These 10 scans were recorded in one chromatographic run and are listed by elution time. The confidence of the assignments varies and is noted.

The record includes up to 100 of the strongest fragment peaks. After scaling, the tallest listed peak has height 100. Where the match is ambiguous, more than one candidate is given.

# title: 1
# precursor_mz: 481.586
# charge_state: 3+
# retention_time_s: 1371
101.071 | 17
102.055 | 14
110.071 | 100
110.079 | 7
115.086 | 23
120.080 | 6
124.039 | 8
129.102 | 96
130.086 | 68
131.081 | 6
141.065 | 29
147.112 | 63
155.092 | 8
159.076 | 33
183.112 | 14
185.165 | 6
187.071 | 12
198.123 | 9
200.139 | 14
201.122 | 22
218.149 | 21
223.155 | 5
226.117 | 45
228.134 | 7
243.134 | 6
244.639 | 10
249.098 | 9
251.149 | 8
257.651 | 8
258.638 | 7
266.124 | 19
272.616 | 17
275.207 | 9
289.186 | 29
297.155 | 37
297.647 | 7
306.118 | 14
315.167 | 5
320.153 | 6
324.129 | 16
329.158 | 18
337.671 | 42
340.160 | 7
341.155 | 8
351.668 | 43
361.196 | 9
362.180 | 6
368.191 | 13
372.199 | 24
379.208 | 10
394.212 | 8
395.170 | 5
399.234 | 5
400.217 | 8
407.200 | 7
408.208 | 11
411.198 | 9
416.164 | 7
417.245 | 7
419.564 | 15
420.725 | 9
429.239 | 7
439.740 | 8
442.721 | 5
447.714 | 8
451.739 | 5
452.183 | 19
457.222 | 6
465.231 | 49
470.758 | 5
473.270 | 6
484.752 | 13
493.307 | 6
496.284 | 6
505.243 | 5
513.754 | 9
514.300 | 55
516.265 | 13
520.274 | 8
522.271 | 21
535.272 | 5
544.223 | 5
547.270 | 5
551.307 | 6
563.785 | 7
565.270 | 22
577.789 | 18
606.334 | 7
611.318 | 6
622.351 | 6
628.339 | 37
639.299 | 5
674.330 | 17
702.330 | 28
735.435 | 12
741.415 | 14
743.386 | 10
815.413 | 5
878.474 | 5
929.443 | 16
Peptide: GEHQLHINPQAAK [0.99]
Calculated monoisotopic mass: 1441.7426 Da; Measured neutral mass: 1441.736 Da
Matched peaks: 147.112: y1, 218.149: y2, 289.186: y3, 417.245: y4, 514.300: y5, 257.651: y5^2, 628.339: y6, 741.415: y7, 878.474: y8, 439.740: y8^2, 496.284: y9^2, 419.564: y11^3, 187.071: b2, 324.129: b3, 452.183: b4, 565.270: b5, 702.330: b6, 351.668: b6^2, 815.413: b7, 408.208: b7^2, 929.443: b8, 465.231: b8^2, 513.754: b9^2, 577.789: b10^2, 129.102: y1-18, 130.086: y1-17, 200.139: y2-18, 201.122: y2-17, 399.234: y4-18, 400.217: y4-17, 611.318: y6-17, 306.118: b3-18, 505.243: b9-17^2, 159.076: a2, 674.330: a6, 198.123: PQ-28 internal, 223.155: LH-28 internal, 226.117: PQ internal, 228.134: IN internal, 251.149: LH internal, 266.124: HQ internal, 297.155: PQA internal, 340.160: NPQ internal, 368.191: PQAA internal, 379.208: HQL internal, 411.198: NPQA internal, 516.265: HQLH internal, 101.071: Imm-Q, 102.055: Imm-E, 110.071: Imm-H

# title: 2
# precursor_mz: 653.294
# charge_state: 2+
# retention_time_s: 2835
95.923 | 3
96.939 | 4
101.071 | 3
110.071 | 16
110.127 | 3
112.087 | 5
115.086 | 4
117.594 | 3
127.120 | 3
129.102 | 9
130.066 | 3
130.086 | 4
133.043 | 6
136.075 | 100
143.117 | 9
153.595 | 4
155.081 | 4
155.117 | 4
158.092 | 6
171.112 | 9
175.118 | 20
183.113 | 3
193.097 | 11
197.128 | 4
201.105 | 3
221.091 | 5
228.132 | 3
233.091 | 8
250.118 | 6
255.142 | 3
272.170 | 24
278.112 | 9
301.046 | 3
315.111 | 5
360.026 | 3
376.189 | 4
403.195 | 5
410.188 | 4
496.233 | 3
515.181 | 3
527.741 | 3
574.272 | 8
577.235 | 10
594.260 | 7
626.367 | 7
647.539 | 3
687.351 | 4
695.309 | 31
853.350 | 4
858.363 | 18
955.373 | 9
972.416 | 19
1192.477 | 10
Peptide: LGYNYTW[Dioxidation]NSR [0.90]
Calculated monoisotopic mass: 1304.5786 Da; Measured neutral mass: 1304.573 Da
Matched peaks: 175.118: y1, 376.189: y3, 594.260: y4, 695.309: y5, 858.363: y6, 972.416: y7, 171.112: b2, 158.092: y1-17, 577.235: y4-17, 143.117: a2, 193.097: GY-28 internal, 221.091: GY internal, 250.118: YN-28 internal, 278.112: YN internal, 112.087: Imm-R-17, 136.075: Imm-Y

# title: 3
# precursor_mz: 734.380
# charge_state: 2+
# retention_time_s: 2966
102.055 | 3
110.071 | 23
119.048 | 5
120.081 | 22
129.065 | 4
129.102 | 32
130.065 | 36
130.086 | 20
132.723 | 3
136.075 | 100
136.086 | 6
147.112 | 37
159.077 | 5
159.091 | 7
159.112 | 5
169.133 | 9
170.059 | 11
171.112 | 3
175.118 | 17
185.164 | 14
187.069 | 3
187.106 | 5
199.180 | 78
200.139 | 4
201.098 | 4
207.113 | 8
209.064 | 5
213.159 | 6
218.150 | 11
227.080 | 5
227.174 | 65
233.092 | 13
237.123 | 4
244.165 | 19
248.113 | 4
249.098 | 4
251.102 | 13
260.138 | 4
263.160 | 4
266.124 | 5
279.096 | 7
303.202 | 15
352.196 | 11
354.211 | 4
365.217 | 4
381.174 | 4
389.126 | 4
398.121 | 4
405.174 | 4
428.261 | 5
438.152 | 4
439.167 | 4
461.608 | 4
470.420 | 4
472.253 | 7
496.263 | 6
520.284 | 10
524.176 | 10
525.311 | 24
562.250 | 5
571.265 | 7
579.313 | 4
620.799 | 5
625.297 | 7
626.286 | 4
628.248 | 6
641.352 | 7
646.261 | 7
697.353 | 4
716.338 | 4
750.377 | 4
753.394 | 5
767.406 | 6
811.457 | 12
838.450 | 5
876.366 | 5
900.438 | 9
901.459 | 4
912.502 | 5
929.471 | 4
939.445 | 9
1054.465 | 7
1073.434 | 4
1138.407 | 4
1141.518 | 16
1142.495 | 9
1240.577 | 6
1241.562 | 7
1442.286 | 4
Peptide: LLVSDGEKEMFAK at M+1 [0.99]
Calculated monoisotopic mass: 1465.7487 Da; Measured neutral mass: 1466.745 Da (M+1 peak)
Matched peaks: 147.112: y1, 218.150: y2, 365.217: y3, 496.263: y4, 625.297: y5, 753.394: y6, 939.445: y8, 1141.518: y10, 571.265: y10^2, 1240.577: y11, 620.799: y11^2, 227.174: b2, 129.102: y1-18, 130.086: y1-17, 200.139: y2-18, 562.250: y10-18^2, 199.180: a2, 389.126: SDGE internal, 102.055: Imm-E, 120.081: Imm-F

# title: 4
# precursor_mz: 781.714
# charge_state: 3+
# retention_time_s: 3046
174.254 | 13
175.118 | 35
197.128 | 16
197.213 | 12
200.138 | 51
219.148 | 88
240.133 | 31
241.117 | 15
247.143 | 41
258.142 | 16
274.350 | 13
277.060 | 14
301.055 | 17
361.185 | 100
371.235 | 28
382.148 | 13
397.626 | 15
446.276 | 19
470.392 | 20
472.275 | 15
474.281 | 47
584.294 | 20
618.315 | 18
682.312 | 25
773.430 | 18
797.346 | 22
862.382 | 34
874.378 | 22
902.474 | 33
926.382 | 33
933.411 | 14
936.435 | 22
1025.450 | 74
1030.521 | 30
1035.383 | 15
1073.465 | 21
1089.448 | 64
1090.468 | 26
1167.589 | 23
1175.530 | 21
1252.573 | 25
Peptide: KELTSGTGDSAQHQEALDWIR at M+1 [0.90]
Calculated monoisotopic mass: 2341.1299 Da; Measured neutral mass: 2342.120 Da (M+1 peak)
Matched peaks: 175.118: y1, 474.281: y3, 773.430: y6, 902.474: y7, 1030.521: y8, 1167.589: y9, 584.294: y9^2, 258.142: b2, 371.235: b3, 472.275: b4, 240.133: b2-18, 241.117: b2-17

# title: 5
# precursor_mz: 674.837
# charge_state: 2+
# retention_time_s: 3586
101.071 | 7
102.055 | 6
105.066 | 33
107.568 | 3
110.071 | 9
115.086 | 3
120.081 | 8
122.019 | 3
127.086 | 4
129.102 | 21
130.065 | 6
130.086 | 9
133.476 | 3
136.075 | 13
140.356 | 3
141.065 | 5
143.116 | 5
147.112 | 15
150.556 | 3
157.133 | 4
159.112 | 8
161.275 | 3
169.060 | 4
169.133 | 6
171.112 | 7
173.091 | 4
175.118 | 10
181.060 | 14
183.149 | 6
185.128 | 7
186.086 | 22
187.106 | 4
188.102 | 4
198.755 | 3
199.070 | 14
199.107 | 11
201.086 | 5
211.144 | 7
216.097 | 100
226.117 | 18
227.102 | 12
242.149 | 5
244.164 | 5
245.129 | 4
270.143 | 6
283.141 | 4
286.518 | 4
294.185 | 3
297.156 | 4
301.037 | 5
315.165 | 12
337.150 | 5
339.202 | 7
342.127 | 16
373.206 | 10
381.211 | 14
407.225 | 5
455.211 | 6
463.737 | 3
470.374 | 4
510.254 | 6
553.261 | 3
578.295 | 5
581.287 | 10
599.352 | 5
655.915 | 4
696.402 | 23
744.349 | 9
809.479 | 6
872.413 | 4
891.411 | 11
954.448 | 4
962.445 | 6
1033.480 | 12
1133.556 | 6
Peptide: SQVAAFYAESFK at M+1 [0.90]
Calculated monoisotopic mass: 1346.6507 Da; Measured neutral mass: 1347.659 Da (M+1 peak)
Matched peaks: 147.112: y1, 294.185: y2, 381.211: y3, 510.254: y4, 581.287: y5, 744.349: y6, 891.411: y7, 962.445: y8, 1033.480: y9, 216.097: b2, 315.165: b3, 129.102: y1-18, 130.086: y1-17, 199.070: b2-17, 297.156: b3-18, 188.102: a2, 242.149: VAA internal, 101.071: Imm-Q, 102.055: Imm-E, 120.081: Imm-F, 136.075: Imm-Y

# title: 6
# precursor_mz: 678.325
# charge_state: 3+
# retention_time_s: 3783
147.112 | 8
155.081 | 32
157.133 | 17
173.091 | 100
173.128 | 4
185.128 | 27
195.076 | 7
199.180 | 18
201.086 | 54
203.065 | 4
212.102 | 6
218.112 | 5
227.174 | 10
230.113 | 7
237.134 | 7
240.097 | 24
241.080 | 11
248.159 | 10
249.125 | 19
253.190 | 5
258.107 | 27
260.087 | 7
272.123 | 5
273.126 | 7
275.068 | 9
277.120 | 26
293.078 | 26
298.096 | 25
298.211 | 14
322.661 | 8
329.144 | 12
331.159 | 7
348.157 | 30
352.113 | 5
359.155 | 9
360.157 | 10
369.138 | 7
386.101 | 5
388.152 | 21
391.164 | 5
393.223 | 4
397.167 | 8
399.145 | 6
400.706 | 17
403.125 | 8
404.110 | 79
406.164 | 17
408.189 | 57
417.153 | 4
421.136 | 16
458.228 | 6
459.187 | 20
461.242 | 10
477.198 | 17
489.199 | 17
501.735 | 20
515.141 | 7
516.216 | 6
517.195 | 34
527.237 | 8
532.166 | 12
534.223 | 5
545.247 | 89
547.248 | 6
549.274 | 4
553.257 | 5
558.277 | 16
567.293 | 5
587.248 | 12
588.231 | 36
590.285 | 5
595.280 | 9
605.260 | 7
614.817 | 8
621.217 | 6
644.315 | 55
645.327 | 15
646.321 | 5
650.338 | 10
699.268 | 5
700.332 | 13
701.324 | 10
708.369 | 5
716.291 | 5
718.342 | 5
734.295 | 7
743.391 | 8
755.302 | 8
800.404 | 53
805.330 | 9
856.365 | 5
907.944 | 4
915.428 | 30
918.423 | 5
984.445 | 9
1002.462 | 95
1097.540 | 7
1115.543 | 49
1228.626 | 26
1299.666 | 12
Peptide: AEQEM[Dioxidation]LALLSDGVVHC[Carbamidomethyl]TK [0.90]
Calculated monoisotopic mass: 2031.9605 Da; Measured neutral mass: 2031.953 Da
Matched peaks: 147.112: y1, 248.159: y2, 408.189: y3, 545.247: y4, 273.126: y4^2, 644.315: y5, 322.661: y5^2, 743.391: y6, 800.404: y7, 400.706: y7^2, 915.428: y8, 1002.462: y9, 501.735: y9^2, 1115.543: y10, 558.277: y10^2, 1228.626: y11, 614.817: y11^2, 1299.666: y12, 650.338: y12^2, 201.086: b2, 329.144: b3, 621.217: b5, 734.295: b6, 805.330: b7, 918.423: b8, 391.164: y3-17, 527.237: y4-18, 984.445: y9-18, 1097.540: y10-18, 549.274: y10-18^2, 907.944: y16-18^2, 716.291: b6-18, 173.091: a2, 157.133: LA-28 internal, 185.128: LA internal, 199.180: LL-28 internal, 203.065: SD internal, 227.174: LL internal, 230.113: EQ-28 internal, 237.134: VH internal, 240.097: EQ-18 internal, 249.125: M[Dioxidation]L-28 internal, 258.107: EQ internal, 260.087: SDG internal, 272.123: DGV internal, 275.068: EM[Dioxidation]-18 internal, 277.120: M[Dioxidation]L internal, 293.078: EM[Dioxidation] internal, 298.096: HC[Carbamidomethyl] internal, 298.211: LAL internal, 348.157: M[Dioxidation]LA internal, 359.155: SDGV internal, 388.152: EM[Dioxidation]L-18 internal, 393.223: GVVH internal, 399.145: HC[Carbamidomethyl]T internal, 403.125: QEM[Dioxidation]-18 internal, 406.164: EM[Dioxidation]L internal, 421.136: QEM[Dioxidation] internal, 461.242: M[Dioxidation]LAL internal, 477.198: EM[Dioxidation]LA internal, 534.223: QEM[Dioxidation]L internal

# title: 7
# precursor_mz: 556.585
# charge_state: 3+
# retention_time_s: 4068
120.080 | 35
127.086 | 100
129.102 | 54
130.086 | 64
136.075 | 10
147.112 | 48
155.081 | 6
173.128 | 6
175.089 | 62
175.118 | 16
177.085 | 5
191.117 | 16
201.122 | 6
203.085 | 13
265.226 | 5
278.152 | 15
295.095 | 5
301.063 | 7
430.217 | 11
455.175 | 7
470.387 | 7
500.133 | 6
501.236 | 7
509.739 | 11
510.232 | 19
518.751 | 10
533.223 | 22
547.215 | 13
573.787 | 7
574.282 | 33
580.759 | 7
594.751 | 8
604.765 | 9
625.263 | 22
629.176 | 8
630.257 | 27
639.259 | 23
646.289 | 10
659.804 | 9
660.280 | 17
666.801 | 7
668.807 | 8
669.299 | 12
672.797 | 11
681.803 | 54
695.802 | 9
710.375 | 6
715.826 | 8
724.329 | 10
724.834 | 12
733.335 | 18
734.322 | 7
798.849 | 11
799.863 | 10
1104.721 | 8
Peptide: AMEGDQGPLGVPSIMK, carrying a calcium ion in place of two protons (+37.947 Da) at an undetermined site [0.40]
Measured neutral mass: 1666.733 Da
Matched peaks: 147.112: y1, 278.152: y2, 668.807: y13^2, 733.335: y14^2, 798.849: y15^2, 203.085: b2, 129.102: y1-18, 130.086: y1-17, 659.804: y13-18^2, 724.329: y14-18^2, 175.089: a2, 724.834: y14-18^2 M+1

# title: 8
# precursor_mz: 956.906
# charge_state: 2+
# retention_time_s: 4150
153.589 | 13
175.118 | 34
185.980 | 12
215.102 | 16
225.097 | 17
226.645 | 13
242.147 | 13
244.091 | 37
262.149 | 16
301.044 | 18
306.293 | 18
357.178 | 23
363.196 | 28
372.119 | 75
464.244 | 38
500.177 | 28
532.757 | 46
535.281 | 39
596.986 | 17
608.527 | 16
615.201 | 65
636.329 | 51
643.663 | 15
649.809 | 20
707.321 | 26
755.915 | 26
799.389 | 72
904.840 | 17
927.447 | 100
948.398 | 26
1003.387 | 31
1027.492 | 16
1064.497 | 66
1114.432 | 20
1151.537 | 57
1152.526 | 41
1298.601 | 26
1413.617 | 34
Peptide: C[Pyro-carbamidomethyl]DLQDFSHQYTATTSR [0.70]
Measured neutral mass: 1911.797 Da
Matched peaks: 175.118: y1, 262.149: y2, 363.196: y3, 464.244: y4, 535.281: y5, 636.329: y6, 799.389: y7, 927.447: y8, 1064.497: y9, 532.757: y9^2, 1151.537: y10, 1298.601: y11, 649.809: y11^2, 1413.617: y12, 707.321: y12^2, 372.119: b3, 500.177: b4, 615.201: b5, 1114.432: b9, 948.398: precursor-17^2, 225.097: SH internal, 242.147: LQ internal, 244.091: QD internal

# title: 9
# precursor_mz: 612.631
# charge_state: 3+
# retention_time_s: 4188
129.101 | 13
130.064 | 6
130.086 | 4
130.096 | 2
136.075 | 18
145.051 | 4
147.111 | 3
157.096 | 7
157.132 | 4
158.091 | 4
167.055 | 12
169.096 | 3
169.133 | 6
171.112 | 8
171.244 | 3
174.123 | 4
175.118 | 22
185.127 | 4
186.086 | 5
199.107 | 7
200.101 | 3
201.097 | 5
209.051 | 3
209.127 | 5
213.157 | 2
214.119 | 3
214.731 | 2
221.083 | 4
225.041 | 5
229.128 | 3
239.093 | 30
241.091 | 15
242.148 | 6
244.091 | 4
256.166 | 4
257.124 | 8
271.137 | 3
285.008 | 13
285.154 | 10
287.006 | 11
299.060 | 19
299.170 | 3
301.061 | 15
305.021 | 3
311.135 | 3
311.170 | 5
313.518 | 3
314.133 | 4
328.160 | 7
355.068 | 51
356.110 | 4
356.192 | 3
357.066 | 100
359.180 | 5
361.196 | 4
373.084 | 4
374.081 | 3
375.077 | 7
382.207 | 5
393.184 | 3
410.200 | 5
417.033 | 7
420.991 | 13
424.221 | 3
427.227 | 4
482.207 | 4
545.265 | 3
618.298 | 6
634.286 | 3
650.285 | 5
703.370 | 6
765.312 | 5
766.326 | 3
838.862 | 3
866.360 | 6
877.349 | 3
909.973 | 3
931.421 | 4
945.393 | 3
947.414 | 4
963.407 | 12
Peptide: VGQAAIGYIPTDQEW[Dioxidation]R [0.80]
Measured neutral mass: 1834.871 Da
Matched peaks: 175.118: y1, 393.184: y2, 650.285: y4, 765.312: y5, 866.360: y6, 963.407: y7, 482.207: y7^2, 157.096: b2, 285.154: b3, 356.192: b4, 427.227: b5, 158.091: y1-17, 945.393: y7-18, 410.200: b5-17, 129.101: a2, 136.075: Imm-Y

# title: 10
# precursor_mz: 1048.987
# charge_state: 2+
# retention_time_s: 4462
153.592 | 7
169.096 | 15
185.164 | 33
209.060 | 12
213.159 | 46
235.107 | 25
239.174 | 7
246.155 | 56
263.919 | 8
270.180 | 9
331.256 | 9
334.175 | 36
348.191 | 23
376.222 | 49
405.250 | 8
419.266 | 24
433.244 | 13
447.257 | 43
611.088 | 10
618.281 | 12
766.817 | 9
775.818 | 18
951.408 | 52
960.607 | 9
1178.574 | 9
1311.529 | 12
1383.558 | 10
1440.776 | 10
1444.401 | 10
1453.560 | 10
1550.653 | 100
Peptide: VIYAVPAAGGMDGFEAGEDAR at M+1 [0.90]
Calculated monoisotopic mass: 2094.9681 Da; Measured neutral mass: 2095.959 Da (M+1 peak)
Matched peaks: 246.155: y2, 618.281: y6, 951.408: y9, 1311.529: y13, 1550.653: y16, 775.818: y16^2, 213.159: b2, 376.222: b3, 447.257: b4, 766.817: y16-18^2, 185.164: a2, 419.266: a4, 169.096: PA internal, 235.107: YA internal, 334.175: YAV internal, 348.191: IYA internal

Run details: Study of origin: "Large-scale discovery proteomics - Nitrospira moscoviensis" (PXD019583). Source organism: Nitrospira moscoviensis. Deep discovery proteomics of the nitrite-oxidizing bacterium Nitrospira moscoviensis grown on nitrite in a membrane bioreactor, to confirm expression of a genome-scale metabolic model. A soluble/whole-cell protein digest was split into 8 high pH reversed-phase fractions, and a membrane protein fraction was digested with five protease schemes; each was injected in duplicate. Experimental condition: run type: fraction series; strain: M-1; genome: NZ_CP011801.1; material: cells; medium: NOB mineral salts medium with nitrite; setting: membrane bioreactor, steady state; extract: soluble protein fraction, high pH reversed-phase fractionated; fraction: high pH fraction 4. Digestion was done with trypsin. MS/MS acquired on Q Exactive.